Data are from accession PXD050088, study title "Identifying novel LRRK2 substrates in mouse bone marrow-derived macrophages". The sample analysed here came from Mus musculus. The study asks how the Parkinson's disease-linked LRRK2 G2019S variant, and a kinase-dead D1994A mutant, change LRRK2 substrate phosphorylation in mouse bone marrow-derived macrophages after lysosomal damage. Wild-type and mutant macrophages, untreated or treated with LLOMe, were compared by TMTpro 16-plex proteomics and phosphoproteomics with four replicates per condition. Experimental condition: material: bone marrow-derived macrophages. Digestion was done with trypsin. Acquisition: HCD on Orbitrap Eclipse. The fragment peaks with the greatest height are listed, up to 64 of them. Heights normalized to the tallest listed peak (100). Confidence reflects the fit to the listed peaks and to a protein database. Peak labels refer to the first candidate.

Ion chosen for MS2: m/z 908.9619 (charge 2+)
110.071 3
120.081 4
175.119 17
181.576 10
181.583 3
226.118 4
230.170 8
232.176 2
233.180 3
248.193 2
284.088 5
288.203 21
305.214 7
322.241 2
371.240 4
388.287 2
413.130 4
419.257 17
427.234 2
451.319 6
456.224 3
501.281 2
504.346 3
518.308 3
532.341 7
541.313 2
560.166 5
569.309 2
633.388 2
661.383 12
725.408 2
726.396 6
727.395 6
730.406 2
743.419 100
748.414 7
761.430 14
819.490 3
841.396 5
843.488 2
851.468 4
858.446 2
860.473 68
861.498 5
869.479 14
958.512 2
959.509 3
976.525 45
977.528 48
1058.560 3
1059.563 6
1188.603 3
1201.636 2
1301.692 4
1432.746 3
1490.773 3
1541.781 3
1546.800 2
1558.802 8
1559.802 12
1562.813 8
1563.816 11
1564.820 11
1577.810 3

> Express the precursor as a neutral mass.
Take the m/z, subtract 1.00728, multiply what remains by 2, and you get 1815.909 Da.

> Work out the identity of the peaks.
175.12 (y_1 +R), 288.20 (y_2 +I), 841.40 (y_6), 419.26 (b_1 +[TMTpro]-N), 532.34 (b_2 +L), 661.38 (b_3 +E), 748.41 (b_4 +S), 861.50 (b_5 +I), 976.53 (b_6 +D), 1201.64 (b_8 +PQ), 371.24 (y_3-H3PO4), 518.31 (y_4-H3PO4), 743.42 (y_6-H3PO4), 858.45 (y_7-H3PO4), 1058.56 (y_9-H3PO4), 730.41 (b_4-H2O), 843.49 (b_5-H2O), 958.51 (b_6-H2O), 504.35 (a_2), 633.39 (a_3), 226.12 (int(PQ)), 120.08 (immonium F), 305.21 (cleaved tag), 977.53 (b_6 isotope)

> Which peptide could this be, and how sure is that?
1) [TMTpro]-NLESIDPQFT[Phospho]IR, almost certain, 99%

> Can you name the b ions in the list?
b1, b2, b3, b4, b5, b6 and b8.

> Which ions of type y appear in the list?
y1, y2 and y6.

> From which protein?
Leucine-rich repeat and calponin homology domain-containing protein 1 (Lrch1, P62046), residues 572 to 583.